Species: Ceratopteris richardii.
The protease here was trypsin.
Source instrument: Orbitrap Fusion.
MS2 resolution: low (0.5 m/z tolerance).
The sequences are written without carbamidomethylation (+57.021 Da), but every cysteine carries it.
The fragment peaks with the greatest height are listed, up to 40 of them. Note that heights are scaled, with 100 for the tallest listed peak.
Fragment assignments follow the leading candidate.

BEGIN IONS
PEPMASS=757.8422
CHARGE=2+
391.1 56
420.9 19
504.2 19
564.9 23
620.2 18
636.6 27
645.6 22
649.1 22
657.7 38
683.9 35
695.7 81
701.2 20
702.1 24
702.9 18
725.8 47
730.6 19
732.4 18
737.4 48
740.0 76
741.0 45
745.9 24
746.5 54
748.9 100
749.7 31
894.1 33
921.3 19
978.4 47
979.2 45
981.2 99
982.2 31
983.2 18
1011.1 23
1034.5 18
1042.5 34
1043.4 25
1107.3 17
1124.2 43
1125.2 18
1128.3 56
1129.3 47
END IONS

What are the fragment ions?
[(391.1, "y3 +SER"), (504.2, "y4 +I"), (894.1, "y7 +QM(ox)D"), (981.2, "y8 +S"), (1128.3, "y9 +F"), (657.7, "y11^2+ +GE"), (701.2, "y12^2+ +S"), (1011.1, "b9"), (1124.2, "b10 +I"), (620.2, "y10-H2O^2+"), (748.9, "prec-H2O^2+"), (982.2, "y8 isotope"), (1125.2, "b10 isotope"), (1129.3, "y9 isotope")]

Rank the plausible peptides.
ISGEFSQM(ox)DISER
Reliability: almost certain